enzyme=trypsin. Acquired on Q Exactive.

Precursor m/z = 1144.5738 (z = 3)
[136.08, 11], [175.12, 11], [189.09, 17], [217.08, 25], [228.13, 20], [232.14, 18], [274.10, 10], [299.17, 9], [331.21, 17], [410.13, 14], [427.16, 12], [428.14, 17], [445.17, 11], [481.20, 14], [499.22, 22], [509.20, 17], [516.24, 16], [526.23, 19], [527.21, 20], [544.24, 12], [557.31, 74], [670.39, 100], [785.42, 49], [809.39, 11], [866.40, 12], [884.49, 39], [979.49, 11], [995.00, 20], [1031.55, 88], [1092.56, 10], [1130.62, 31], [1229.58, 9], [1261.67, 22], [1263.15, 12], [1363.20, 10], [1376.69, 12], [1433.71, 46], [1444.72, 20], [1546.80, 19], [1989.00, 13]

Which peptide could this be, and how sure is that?
SEGNGVYTVGITEHAQELLGDMVFVDLPEVGR
Estimated probability: 0.90

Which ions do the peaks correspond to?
{"136.08": "Y immonium", "175.12": "y1", "189.09": "a2", "217.08": "b2", "232.14": "y2", "274.10": "b3", "331.21": "y3", "427.16": "b5-H2O", "428.14": "b5-NH3", "445.17": "b5", "516.24": "a6", "526.23": "b6-H2O", "527.21": "b6-NH3", "544.24": "b6", "557.31": "y5", "670.39": "y6", "785.42": "y7", "884.49": "y8", "1031.55": "y9", "1130.62": "y10", "1261.67": "y11", "1263.15": "y23²⁺", "1363.20": "y25²⁺", "1376.69": "y12", "1433.71": "y13", "1444.72": "y26²⁺", "1546.80": "y14"}

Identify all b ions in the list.
b2, b3, b5 and b6.